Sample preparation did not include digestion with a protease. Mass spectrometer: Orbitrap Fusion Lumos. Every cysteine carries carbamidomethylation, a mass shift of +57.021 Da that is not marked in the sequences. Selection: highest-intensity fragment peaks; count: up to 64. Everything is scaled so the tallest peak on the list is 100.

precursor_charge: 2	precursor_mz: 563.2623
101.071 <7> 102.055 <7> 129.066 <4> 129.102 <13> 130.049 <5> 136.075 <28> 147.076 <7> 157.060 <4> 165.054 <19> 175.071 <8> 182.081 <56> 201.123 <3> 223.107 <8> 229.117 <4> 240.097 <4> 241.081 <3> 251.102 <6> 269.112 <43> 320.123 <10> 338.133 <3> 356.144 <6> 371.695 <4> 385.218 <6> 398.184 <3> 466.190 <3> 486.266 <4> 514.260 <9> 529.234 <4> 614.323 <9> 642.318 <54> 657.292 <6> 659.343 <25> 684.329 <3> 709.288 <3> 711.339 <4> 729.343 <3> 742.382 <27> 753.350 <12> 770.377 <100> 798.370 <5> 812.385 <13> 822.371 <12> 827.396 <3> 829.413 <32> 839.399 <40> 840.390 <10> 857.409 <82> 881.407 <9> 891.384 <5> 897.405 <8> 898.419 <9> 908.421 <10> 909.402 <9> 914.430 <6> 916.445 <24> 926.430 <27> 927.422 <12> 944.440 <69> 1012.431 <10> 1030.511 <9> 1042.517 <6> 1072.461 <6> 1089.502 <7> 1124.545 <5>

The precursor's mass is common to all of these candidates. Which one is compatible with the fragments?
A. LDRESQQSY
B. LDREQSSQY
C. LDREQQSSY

LDREQQSSY, labeled C. Per candidate, the matched b and y ions number 10 for A, 9 for B and 12 for C.

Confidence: secure, 99%
Marked peaks:
- Imm-Q, 101.071
- Imm-E, 102.055
- Imm-Y, 136.075
- int. SS-CO, 147.076
- int. SS-H2O, 157.060
- int. SS, 175.071
- y1, 182.081
- a2, 201.123
- b2, 229.117
- y2-H2O, 251.102
- y2, 269.112
- y3-H2O, 338.133
- y3, 356.144
- b3, 385.218
- y4-H2O, 466.190
- a4, 486.266
- b4, 514.260
- int. DREQ, 529.234
- a5, 614.323
- b5, 642.318
- a6, 742.382
- b6-NH3, 753.350
- b6, 770.377
- a7, 829.413
- b7-H2O, 839.399
- b7, 857.409
- y7, 897.405
- a8, 916.445
- b8-H2O, 926.430
- b8-NH3, 927.422
- b8, 944.440
- y8, 1012.431